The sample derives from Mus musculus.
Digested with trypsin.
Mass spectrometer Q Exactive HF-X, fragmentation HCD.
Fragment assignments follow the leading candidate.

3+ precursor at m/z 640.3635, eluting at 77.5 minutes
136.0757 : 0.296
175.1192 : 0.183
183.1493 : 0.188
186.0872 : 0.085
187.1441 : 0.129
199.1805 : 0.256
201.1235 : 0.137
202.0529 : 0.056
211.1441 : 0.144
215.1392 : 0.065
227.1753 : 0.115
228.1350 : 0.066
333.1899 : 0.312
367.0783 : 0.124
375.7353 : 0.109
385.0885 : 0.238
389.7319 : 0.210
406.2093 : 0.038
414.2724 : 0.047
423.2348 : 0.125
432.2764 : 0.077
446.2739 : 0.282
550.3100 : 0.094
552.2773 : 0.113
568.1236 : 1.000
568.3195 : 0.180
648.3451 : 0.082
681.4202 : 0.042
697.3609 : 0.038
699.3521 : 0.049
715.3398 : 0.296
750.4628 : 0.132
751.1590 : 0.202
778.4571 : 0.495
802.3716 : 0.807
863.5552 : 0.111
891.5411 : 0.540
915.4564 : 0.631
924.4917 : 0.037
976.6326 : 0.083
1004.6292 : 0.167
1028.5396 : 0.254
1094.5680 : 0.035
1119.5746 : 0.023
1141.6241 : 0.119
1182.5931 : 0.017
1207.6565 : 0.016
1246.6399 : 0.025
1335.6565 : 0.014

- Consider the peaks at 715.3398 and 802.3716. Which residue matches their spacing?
  Gap 87.0318: serine (S), residue mass 87.0320.

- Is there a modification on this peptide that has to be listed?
  Modifications to report: none.

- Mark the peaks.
  175.1192	y1 +R
423.2348	y3 +TF
552.2773	y4 +E
715.3398	y5 +Y
802.3716	y6 +S
915.4564	y7 +I
1028.5396	y8 +I
1141.6241	y9 +L
568.3195	b6
333.1899	b7²⁺ +P
778.4571	b8 +I
389.7319	b8²⁺
891.5411	b9 +L
446.2739	b9²⁺
1004.6292	b10 +I
406.2093	y3-NH3
550.3100	b6-H2O
648.3451	b7-NH3
750.4628	a8
976.6326	a10
183.1493	internal PI-CO
199.1805	internal IL-CO
201.1235	internal IS
211.1441	internal PI
227.1753	internal IL
136.0757	imm Y

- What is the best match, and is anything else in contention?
  GARVPSPILIISYETFR
Reliability: 0.99
Alternatives: none in contention

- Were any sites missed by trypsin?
  1, C-terminal to R3.

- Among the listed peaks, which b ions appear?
  b6, b7, b8, b9 and b10.

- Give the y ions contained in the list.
  y1, y3, y4, y5, y6, y7, y8 and y9.

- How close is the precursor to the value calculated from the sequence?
  We calculate m/z 640.3632, so the error is +0.5 ppm.